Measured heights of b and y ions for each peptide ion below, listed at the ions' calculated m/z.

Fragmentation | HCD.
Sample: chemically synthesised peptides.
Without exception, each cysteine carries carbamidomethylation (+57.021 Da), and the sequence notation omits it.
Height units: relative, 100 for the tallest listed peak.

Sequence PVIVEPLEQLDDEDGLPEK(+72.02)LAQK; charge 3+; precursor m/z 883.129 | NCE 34
147.11 = 8 y1
197.13 = 19 b2
275.17 = 4 y2
310.21 = 21 b3
346.21 = 14 y3
409.28 = 11 b4
443.26 = 33 y7(2+)
459.29 = 11 y4
499.80 = 1 y8(2+)
538.32 = 27 b5
635.38 = 5 b6
659.41 = 13 y5
748.46 = 8 b7
788.45 = 7 y6
877.50 = 9 b8
885.50 = 100 y7
885.94 = 1 y15(2+)
998.59 = 2 y8
1005.56 = 10 b9
1055.61 = 9 y9
1118.65 = 3 b10
1170.64 = 7 y10
1233.67 = 2 b11
1299.68 = 2 y11
1348.70 = 2 b12
1414.71 = 2 y12
1477.74 = 1 b13
1529.73 = 3 y13
1592.77 = 1 b14
1642.82 = 2 y14
1649.79 = 2 b15
1770.88 = 1 y15

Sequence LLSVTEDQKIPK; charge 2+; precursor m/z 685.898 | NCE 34
147.11 = 17 y1
227.18 = 1 b2
244.17 = 2 y2
314.21 = 20 b3
357.25 = 100 y3
413.28 = 1 b4
429.24 = 47 y7(2+)
514.32 = 2 b5
886.45 = 1 b8
1144.62 = 1 y10
1257.70 = 1 y11

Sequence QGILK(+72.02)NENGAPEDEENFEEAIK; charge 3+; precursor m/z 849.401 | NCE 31
147.11 = 4 y1
186.09 = 1 b2
260.20 = 1 y2
299.17 = 3 b3
306.69 = 1 b5(2+)
331.23 = 1 y3
412.26 = 2 b4
460.28 = 1 y4
485.25 = 1 b8(2+)
513.76 = 4 b9(2+)
589.32 = 1 y5
612.37 = 1 b5
662.33 = 1 b12(2+)
676.80 = 1 y11(2+)
719.84 = 1 b13(2+)
725.32 = 10 y12(2+)
726.41 = 1 b6
736.39 = 2 y6
760.84 = 1 y13(2+)
784.37 = 1 b14(2+)
846.37 = 1 y15(2+)
850.43 = 100 y7
855.46 = 1 b7
969.50 = 1 b8
979.47 = 2 y8
1026.52 = 1 b9
1097.56 = 3 b10
1124.52 = 1 y19(2+)
1223.54 = 3 y10
1352.59 = 1 y11
1438.68 = 1 b13
1449.64 = 5 y12
1520.68 = 1 y13
1577.70 = 1 y14

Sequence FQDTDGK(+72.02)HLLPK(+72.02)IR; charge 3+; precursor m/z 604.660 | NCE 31
175.12 = 29 y1
276.13 = 34 b2
288.20 = 6 y2
293.19 = 4 y4(2+)
349.73 = 2 y5(2+)
391.16 = 5 b3
474.80 = 16 y7(2+)
492.21 = 2 b4
501.22 = 2 b8(2+)
557.76 = 1 b9(2+)
574.86 = 2 y8(2+)
585.37 = 100 y4
603.37 = 17 y9(2+)
607.24 = 1 b5
660.89 = 7 y10(2+)
698.46 = 36 y5
711.41 = 21 y11(2+)
768.92 = 65 y12(2+)
811.54 = 30 y6
819.43 = 1 b13(2+)
832.95 = 11 y13(2+)
948.60 = 21 y7
1001.43 = 1 b8
1114.52 = 1 b9
1205.74 = 2 y9

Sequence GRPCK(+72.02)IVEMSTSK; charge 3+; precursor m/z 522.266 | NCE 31
147.11 = 31 y1
168.10 = 1 y3(2+)
214.13 = 21 b2
234.14 = 23 y2
335.19 = 15 y3
336.17 = 1 b5(2+)
391.19 = 5 y7(2+)
392.71 = 4 b6(2+)
422.22 = 36 y4
447.73 = 1 y8(2+)
471.21 = 2 b4
547.79 = 2 y9(2+)
553.27 = 59 y5
627.81 = 2 y10(2+)
666.33 = 3 b11(2+)
682.31 = 87 y6
781.38 = 100 y7
784.41 = 2 b6
894.46 = 18 y8
1094.58 = 6 y9

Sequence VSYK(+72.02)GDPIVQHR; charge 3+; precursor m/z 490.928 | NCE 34
156.59 = 2 y2(2+)
175.12 = 26 y1
187.11 = 14 b2
270.16 = 3 y4(2+)
312.18 = 20 y2
375.22 = 36 y6(2+)
440.24 = 46 y3
461.25 = 2 y8(2+)
539.30 = 92 y4
550.29 = 5 b4
561.31 = 9 y9(2+)
607.31 = 3 b5
642.84 = 2 y10(2+)
652.39 = 14 y5
722.34 = 8 b6
749.44 = 100 y6
864.47 = 10 y7
921.49 = 49 y8
932.47 = 4 b8
1121.61 = 9 y9

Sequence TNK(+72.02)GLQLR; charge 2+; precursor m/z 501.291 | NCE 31
175.12 = 68 y1
216.10 = 28 b2
288.20 = 13 y2
393.75 = 7 y6(2+)
416.21 = 17 b3
416.26 = 27 y3
450.77 = 9 y7(2+)
529.35 = 15 y4
586.32 = 3 b5
586.37 = 100 y5
714.38 = 1 b6
786.48 = 56 y6
900.53 = 3 y7